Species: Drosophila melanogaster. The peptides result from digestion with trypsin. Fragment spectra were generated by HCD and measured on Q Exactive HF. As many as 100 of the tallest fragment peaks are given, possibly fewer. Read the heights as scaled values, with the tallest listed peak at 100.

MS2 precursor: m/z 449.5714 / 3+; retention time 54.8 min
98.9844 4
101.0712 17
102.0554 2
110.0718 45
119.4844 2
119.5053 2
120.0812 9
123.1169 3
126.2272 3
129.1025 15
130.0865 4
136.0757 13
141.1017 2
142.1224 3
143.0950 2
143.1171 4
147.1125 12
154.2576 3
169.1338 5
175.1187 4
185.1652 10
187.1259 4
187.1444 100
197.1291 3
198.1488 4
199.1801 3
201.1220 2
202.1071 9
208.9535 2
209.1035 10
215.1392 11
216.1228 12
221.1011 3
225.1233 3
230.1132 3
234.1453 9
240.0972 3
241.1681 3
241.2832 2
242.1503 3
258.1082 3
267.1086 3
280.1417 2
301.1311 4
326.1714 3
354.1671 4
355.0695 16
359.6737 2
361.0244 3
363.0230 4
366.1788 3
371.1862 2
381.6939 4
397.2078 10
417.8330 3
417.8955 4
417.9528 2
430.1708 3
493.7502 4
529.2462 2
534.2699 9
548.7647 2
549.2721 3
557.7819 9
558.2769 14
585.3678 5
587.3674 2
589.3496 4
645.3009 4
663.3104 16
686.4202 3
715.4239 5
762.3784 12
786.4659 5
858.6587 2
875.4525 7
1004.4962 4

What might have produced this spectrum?
TLQELVEHYSK
Match confidence: 99%
Other possibilities: nothing close

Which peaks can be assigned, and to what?
147.1125: y1
234.1453: y2
397.2078: y3
534.2699: y4
663.3104: y5
762.3784: y6
381.6939: y6++
875.4525: y7
1004.4962: y8
215.1392: b2
129.1025: y1-H2O
130.0865: y1-NH3
645.3009: y5-H2O
493.7502: y8-H2O++
557.7819: y9-H2O++
558.2769: y9-NH3++
197.1291: b2-H2O
326.1714: b3-NH3
548.7647: b9-NH3++
187.1444: a2
230.1132: internal-QE-CO
240.0972: internal-QE-H2O
242.1503: internal-LQ
258.1082: internal-QE
267.1086: internal-EH
301.1311: internal-HY
366.1788: internal-VEH
430.1708: internal-EHY
101.0712: imm Q
102.0554: imm E
110.0718: imm H
136.0757: imm Y

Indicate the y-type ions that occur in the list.
y1, y2, y3, y4, y5, y6, y7 and y8.

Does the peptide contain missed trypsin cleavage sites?
It has none.